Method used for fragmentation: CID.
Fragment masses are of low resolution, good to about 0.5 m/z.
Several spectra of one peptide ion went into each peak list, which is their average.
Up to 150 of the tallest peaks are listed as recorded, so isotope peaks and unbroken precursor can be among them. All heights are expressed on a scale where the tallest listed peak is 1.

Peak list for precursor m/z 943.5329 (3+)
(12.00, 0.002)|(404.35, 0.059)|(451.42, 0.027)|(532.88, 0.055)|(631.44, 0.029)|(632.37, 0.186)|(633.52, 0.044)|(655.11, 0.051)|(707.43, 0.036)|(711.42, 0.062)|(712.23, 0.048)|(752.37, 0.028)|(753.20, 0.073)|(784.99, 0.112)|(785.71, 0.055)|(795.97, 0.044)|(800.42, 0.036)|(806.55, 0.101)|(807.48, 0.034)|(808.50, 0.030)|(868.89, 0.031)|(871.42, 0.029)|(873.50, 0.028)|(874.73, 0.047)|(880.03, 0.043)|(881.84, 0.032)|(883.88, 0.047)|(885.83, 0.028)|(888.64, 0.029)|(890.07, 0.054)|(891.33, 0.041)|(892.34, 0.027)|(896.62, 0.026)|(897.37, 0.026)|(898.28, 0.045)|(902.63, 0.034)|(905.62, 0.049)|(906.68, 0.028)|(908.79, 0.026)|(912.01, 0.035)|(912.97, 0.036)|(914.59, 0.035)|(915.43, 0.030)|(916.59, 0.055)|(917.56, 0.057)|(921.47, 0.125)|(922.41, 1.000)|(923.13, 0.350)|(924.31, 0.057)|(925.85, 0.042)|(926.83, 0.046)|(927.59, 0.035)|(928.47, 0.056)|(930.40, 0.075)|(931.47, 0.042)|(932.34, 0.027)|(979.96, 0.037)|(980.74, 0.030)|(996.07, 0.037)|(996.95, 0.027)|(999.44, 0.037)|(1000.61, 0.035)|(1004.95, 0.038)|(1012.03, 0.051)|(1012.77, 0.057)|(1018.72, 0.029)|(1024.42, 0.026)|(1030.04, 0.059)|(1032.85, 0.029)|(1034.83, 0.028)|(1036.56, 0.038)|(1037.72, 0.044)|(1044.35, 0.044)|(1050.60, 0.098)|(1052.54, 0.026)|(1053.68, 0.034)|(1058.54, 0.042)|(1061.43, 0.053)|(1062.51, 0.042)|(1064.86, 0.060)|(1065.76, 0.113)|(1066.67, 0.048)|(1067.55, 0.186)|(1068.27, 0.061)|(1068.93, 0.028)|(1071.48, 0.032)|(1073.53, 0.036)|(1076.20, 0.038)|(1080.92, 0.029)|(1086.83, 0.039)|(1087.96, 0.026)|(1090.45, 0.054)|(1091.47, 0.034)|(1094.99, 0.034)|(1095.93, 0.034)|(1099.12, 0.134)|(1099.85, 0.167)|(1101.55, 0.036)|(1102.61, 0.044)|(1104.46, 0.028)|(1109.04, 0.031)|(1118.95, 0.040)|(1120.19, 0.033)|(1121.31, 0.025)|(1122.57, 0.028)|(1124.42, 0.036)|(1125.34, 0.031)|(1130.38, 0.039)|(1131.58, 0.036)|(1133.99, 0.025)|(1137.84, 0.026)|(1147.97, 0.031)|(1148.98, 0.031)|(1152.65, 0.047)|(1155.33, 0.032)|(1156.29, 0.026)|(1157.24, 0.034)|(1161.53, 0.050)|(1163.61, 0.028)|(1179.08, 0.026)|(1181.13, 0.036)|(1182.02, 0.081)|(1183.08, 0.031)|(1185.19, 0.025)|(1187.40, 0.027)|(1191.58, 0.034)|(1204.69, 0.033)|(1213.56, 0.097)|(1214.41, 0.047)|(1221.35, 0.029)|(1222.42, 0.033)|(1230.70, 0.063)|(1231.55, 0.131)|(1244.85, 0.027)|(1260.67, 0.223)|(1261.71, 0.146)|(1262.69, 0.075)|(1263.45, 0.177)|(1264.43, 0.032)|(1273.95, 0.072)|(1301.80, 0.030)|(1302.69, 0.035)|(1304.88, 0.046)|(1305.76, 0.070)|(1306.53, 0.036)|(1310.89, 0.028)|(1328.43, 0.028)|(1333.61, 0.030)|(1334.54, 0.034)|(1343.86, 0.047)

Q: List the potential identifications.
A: [+304.2054]-VLDK[+304.2054]PFLM[+15.9949]PIEDVFSIQGR 99%

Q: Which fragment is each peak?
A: 404.35 (b(1)) | 632.37 (b(3)) | 633.52 (b(3) iso1) | 707.43 (y(6)) | 784.99 (b(8)^2) | 806.55 (y(7)) | 807.48 (y(7) iso1) | 921.47 (y(8)) | 1050.60 (y(9)) | 1099.12 (y(16)^2) | 1163.61 (y(10)) | 1213.56 (y(18)^2) | 1260.67 (y(11)) | 1261.71 (y(11) iso1)